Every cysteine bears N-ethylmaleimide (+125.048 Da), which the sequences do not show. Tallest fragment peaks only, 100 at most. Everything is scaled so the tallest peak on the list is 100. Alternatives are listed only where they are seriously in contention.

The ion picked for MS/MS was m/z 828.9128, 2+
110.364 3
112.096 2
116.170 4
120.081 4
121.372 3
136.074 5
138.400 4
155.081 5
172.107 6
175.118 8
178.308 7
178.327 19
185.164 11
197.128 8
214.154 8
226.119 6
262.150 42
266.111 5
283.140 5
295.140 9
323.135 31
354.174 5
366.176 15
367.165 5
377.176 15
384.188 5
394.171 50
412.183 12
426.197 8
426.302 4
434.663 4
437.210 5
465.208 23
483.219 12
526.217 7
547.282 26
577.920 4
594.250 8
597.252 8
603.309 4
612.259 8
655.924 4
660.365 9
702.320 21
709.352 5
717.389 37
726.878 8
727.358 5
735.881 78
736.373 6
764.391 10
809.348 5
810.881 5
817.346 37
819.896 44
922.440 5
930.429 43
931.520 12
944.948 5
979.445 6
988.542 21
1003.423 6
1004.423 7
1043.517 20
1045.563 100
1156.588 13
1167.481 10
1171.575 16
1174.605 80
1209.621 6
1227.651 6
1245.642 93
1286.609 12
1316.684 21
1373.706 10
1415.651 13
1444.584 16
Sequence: EGPGAAEGGTLGLGIDSR 0.99
Chemical formula: C68H113N21O27
Error: -0.3 ppm
Intensity explained: 63%
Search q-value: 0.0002
Order not shown by the fragments: T10-L11, G14-I15
Labelled peaks: int GP 155.081 | y1 175.118 | int PGA 226.119 | y2 262.150 | b3-H2O 266.111 | int GPGA 283.140 | b4-H2O 323.135 | y3 377.176 | a5 384.188 | b5-H2O 394.171 | b5 412.183 | int PGAAE 426.197 | b6-H2O 465.208 | b6 483.219 | y5 547.282 | b7-H2O 594.250 | b7 612.259 | y6 660.365 | y7 717.389 | y16-H2O^2+ 726.878 | y16^2+ 735.881 | y17^2+ 764.391 | b10-H2O 809.348 | y9 931.520 | b12-H2O 979.445 | y10 988.542 | y11 1045.563 | y12-H2O 1156.588 | y12 1174.605 | y13 1245.642 | y14 1316.684 | y15 1373.706

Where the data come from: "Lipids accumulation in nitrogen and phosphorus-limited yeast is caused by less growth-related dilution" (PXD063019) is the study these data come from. Organisms in this study: Yarrowia lipolytica and Rhodotorula toruloides. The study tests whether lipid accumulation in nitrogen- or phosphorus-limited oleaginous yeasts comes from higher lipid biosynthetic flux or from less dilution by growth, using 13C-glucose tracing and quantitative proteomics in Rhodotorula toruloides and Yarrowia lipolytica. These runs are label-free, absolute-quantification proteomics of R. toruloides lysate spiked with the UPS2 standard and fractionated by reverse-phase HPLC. Sample conditions: strain: IFO0880; material: cells; method: label-free data-dependent acquisition, Orbitrap Fusion Lumos. enzyme=trypsin. Spectra were acquired by HCD fragmentation.